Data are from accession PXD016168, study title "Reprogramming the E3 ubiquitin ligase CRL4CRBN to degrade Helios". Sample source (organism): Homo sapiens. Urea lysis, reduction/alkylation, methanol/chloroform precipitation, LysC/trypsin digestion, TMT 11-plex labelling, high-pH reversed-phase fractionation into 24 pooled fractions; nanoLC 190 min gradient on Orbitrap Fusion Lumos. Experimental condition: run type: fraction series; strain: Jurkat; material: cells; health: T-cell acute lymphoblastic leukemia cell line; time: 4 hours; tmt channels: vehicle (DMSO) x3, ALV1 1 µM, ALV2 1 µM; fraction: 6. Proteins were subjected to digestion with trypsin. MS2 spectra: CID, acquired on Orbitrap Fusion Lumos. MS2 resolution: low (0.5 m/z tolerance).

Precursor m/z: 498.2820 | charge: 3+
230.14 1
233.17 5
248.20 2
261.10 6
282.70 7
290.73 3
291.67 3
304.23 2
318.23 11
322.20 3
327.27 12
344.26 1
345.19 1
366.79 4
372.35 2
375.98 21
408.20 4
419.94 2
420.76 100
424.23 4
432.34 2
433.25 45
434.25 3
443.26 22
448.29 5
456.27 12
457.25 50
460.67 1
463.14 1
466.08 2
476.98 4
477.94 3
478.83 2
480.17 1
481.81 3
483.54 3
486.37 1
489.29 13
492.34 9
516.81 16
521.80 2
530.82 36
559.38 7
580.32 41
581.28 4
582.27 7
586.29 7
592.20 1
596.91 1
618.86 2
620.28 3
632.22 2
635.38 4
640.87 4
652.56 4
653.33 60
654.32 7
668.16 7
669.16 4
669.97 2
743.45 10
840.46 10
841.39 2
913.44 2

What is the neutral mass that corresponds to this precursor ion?
1491.824 Da, where the mass equals 3 times (m/z − 1.00728).

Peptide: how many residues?
A total of 10 residues.

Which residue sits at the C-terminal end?
Lysine [K].

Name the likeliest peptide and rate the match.
(tmt)-GHASAPYFGK(tmt) [99%]

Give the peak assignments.
| m/z | ion |
|---|---|
| 433.25 | y2 |
| 580.32 | y3 |
| 290.73 | y3++ |
| 743.45 | y4 |
| 840.46 | y5 |
| 420.76 | y5++ |
| 456.27 | y6++ |
| 424.23 | b2 |
| 582.27 | b4 |
| 291.67 | b4++ |
| 653.33 | b5 |
| 327.27 | b5++ |
| 375.98 | b6++ |
| 913.44 | b7 |
| 457.25 | b7++ |
| 530.82 | b8++ |
| 559.38 | b9++ |
| 318.23 | b5-H2O++ |
| 492.34 | prec-H2O+++ |
| 434.25 | y2 iso1 |
| 581.28 | y3 iso1 |
| 654.32 | b5 iso1 |
| 841.39 | y5 iso1 |